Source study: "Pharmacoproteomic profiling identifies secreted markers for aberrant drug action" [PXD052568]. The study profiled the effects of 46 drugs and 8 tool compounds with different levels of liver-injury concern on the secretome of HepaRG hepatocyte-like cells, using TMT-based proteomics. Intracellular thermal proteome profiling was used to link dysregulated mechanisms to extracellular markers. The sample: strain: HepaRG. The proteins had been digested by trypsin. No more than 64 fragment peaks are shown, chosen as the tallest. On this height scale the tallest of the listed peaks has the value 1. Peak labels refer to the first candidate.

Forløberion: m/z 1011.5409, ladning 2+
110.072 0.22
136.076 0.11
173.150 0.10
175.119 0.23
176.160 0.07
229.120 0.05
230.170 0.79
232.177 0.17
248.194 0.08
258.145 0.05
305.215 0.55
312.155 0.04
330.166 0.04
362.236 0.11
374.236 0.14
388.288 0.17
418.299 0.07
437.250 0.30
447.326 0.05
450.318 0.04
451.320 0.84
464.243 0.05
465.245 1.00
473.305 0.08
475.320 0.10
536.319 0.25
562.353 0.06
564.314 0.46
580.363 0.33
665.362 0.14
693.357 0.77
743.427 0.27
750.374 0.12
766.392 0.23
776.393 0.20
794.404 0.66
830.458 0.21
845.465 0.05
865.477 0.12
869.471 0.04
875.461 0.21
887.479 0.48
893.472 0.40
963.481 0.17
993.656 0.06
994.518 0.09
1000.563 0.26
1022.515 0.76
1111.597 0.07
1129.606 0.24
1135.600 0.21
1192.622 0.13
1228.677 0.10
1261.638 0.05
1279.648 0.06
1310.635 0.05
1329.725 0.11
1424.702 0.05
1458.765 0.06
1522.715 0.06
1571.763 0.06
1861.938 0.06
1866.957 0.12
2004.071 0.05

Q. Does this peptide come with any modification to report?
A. Yes, the peptide has a TMTpro tag on the N-terminus, carbamidomethylation on C1 and a TMTpro tag on K12.

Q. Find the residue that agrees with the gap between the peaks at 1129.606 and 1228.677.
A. The observed gap, 99.071, agrees with the residue mass of valine (V), 99.068.

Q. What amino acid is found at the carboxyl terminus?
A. Lysine, K.

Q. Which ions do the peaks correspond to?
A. 451.32 y1+ | 580.36 y2+ | 743.43 y3+ | 830.46 y4+ | 887.48 y5+ | 1000.56 y6+ | 1129.61 y7+ | 1228.68 y8+ | 1329.73 y9+ | 665.36 y9++ | 1458.77 y10+ | 465.25 b1+ | 564.31 b2+ | 693.36 b3+ | 794.40 b4+ | 893.47 b5+ | 1022.52 b6+ | 1135.60 b7+ | 1192.62 b8+ | 1279.65 b9+ | 1571.76 b11+ | 562.35 y2-H2O+ | 869.47 y5-H2O+ | 1111.60 y7-H2O+ | 776.39 b4-H2O+ | 875.46 b5-H2O+ | 1261.64 b9-H2O+ | 1424.70 b10-H2O+ | 437.25 a1+ | 536.32 a2+ | 865.48 a5+ | 994.52 a6+ | 229.12 internal-VE | 258.15 internal-LGS | 312.16 internal-VET-H2O | 330.17 internal-VET | 136.08 immonium Y | 305.22 tag ion

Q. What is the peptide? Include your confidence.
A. [TMTpro]-C[Carbamidomethyl]VETVELGSYEK[TMTpro]
Conf.: 0.99
Other contenders: n/a

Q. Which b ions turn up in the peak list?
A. b1, b2, b3, b4, b5, b6, b7, b8, b9 and b11.